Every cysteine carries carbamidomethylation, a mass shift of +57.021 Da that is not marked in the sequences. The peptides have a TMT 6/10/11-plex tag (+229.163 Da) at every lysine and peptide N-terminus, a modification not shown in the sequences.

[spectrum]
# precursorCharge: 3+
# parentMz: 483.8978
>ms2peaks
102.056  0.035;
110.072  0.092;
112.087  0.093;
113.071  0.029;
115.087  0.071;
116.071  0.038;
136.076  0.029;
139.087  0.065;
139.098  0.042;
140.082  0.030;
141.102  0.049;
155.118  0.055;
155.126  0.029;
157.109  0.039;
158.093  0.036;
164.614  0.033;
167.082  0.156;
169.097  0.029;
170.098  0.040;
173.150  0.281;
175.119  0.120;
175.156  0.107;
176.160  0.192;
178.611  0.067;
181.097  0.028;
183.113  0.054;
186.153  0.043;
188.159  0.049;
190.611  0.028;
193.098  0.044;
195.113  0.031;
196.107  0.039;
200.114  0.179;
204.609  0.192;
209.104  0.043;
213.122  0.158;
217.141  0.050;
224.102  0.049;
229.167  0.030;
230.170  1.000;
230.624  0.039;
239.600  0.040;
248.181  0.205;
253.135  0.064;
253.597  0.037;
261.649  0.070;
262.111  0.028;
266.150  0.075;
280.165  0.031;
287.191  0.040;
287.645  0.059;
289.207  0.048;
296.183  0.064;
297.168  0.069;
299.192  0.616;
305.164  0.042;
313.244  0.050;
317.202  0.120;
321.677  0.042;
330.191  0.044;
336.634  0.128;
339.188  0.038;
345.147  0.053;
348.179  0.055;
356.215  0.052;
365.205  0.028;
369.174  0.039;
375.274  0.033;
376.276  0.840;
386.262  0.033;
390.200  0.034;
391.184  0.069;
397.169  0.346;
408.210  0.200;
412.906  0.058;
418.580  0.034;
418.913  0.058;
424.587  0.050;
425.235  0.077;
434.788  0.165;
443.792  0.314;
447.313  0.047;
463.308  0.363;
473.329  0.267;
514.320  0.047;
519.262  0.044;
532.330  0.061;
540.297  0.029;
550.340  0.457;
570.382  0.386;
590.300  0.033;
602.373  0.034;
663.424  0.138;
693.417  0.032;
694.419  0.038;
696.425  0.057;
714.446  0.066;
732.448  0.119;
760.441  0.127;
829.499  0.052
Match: Y[Phospho]FS[Phospho]ISSK [0.65]; YFS[Phospho]IS[Phospho]SK [0.35]
The fragments leave the site open.
Measured neutral mass: 1448.672 Da
Labelled peaks under the best match:
376.276: y(1)
463.308: y(2)
550.340: y(3)
663.424: y(4)
532.330: y(3)-H2O
732.448: y(5)-H3PO4
136.076: Y immonium
230.170: cleaved tag

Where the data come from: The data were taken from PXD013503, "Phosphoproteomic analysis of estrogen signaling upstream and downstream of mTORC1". The analysed material came from Homo sapiens. Sample conditions: strain: MCF-7; material: cells; mixed conditions: estrogen; estrogen plus rapamycin. Run on Q Exactive.